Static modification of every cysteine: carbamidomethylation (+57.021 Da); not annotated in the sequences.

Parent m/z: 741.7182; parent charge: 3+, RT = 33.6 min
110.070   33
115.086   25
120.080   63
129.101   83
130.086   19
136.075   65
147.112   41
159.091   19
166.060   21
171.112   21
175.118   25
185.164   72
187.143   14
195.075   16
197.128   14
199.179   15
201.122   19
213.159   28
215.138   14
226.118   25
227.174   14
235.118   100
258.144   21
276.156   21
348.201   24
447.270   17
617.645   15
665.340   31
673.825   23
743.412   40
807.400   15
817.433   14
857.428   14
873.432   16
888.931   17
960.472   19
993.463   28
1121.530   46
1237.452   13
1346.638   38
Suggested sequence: VIPHLVAM[Oxidation]PQGAWYRPDEK
Est. probability: 90%
Runners-up: nothing close
Modifications: oxidation on M8
Theoretical neutral mass: 2222.1306 Da
Mass error: +1.0 ppm
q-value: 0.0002
Stretches of unproven order: V1-I2, P3-H4, L5-M8, P9-Q10, G11-A12, Y14-D17
Peaks accounted for:
m/z 147.112: y1
m/z 276.156: y2
m/z 807.400: y6
m/z 993.463: y7
m/z 1121.530: y9
m/z 1346.638: y11
m/z 673.825: y11^2
m/z 888.931: y15^2
m/z 213.159: b2
m/z 447.270: b4
m/z 129.101: y1-18
m/z 130.086: y1-17
m/z 258.144: y2-18
m/z 185.164: a2
m/z 171.112: int VA
m/z 226.118: int PQ
m/z 235.118: int PH
m/z 348.201: int IPH
m/z 665.340: int PHLVAM[Oxidation]
m/z 110.070: immonium H
m/z 136.075: immonium Y
m/z 159.091: immonium W

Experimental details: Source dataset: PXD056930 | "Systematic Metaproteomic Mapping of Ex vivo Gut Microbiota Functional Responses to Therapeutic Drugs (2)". Sample details: organism: human gut metagenome; material: feces (ex vivo cultured gut microbiota). Proteolytic enzyme: trypsin. Tandem mass spectra were obtained on Orbitrap Exploris 480 by means of HCD fragmentation.